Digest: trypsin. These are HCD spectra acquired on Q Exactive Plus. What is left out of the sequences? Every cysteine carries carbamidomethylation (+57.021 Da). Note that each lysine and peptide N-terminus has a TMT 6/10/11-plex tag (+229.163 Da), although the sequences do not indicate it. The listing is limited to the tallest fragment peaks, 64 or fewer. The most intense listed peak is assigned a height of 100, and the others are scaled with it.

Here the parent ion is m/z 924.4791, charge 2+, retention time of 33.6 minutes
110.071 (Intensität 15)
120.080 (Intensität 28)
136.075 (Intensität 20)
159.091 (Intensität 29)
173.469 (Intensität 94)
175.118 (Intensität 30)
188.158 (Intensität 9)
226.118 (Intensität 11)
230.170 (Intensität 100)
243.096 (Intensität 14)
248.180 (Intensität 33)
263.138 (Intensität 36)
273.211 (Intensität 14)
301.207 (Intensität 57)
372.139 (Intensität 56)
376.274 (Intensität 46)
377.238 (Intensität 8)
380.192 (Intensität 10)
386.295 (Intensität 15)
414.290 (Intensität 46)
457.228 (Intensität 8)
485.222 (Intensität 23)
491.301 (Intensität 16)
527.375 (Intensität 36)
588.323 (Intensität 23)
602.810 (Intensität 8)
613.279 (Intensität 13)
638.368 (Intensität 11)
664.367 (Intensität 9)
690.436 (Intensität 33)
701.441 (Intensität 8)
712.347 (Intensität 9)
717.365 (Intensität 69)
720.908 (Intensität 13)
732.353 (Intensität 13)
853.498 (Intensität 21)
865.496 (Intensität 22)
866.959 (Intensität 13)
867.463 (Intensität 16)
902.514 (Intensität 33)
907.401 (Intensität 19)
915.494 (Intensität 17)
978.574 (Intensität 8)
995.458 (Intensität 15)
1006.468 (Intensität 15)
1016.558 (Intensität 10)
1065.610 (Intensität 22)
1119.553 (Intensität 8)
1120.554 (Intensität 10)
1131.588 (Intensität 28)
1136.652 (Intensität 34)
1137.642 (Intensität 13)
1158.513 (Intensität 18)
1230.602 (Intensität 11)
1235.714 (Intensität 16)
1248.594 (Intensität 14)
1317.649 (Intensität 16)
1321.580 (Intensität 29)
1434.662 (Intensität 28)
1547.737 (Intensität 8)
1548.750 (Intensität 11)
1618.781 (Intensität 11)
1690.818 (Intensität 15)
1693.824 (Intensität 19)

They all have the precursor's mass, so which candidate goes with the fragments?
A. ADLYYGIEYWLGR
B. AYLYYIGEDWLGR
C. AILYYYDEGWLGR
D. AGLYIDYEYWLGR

AILYYYDEGWLGR, listed as C.

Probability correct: 0.99
Matched peaks: 175.118: y1; 588.323: y5; 717.365: y6; 995.458: y8; 1158.513: y9; 1321.580: y10; 1434.662: y11; 1547.737: y12; 301.207: b1; 414.290: b2; 527.375: b3; 690.436: b4; 853.498: b5; 1016.558: b6; 1131.588: b7; 1317.649: b9; 273.211: a1; 386.295: a2; 136.075: Imm-Y; 159.091: Imm-W; 230.170: tag ion; 1548.750: y12 isotope